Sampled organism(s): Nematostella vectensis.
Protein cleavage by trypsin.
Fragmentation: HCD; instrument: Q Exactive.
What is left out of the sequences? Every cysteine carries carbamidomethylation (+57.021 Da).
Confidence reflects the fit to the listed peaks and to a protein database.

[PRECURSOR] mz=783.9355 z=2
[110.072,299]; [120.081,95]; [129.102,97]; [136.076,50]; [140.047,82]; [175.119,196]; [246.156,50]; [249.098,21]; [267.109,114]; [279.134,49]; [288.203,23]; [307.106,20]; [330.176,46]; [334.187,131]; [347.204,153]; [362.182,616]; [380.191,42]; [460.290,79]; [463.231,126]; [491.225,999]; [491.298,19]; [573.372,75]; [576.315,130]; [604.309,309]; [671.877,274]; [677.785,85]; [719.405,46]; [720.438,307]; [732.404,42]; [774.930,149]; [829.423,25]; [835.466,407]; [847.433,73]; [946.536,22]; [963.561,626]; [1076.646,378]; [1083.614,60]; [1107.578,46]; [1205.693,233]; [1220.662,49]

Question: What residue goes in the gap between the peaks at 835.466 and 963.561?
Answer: Measured gap 128.095 versus residue mass 128.095: a match to lysine (K).

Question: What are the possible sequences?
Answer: [Gln->pyro-Glu]-QIHEIKDFLITAR
Posterior probability: 0.99
Runners-up: -

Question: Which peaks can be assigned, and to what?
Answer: 491.225 b4; 963.561 y8; 362.182 b3; 835.466 y7; 1076.646 y9; 604.309 b5; 720.438 y6; 110.072 imm(H); 671.877 y11^2; 1205.693 y10; 175.119 y1; 347.204 y3; 774.930 precursor-H2O^2; 334.187 a3; 576.315 a5; 463.231 a4; 267.109 int(HE); 120.081 imm(F); 460.290 y4; 573.372 y5; 847.433 b7; 246.156 y2; 1220.662 b10; 1107.578 b9; 330.176 y3-NH3; 380.191 int(IHE); 732.404 b6; 829.423 b7-H2O; 946.536 y8-NH3; 249.098 int(HE-H2O)

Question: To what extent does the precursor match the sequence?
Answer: The error is -0.1 ppm, given a calculated m/z of 783.9356.

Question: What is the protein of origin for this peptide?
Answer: Large ribosomal subunit protein eL38 (NEMVEDRAFT_v1g226298, A7RKV4), residues 4 to 16.

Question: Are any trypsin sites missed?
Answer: 1; cleavage was missed after K6.

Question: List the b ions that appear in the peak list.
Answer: b3, b4, b5, b6, b7, b9 and b10.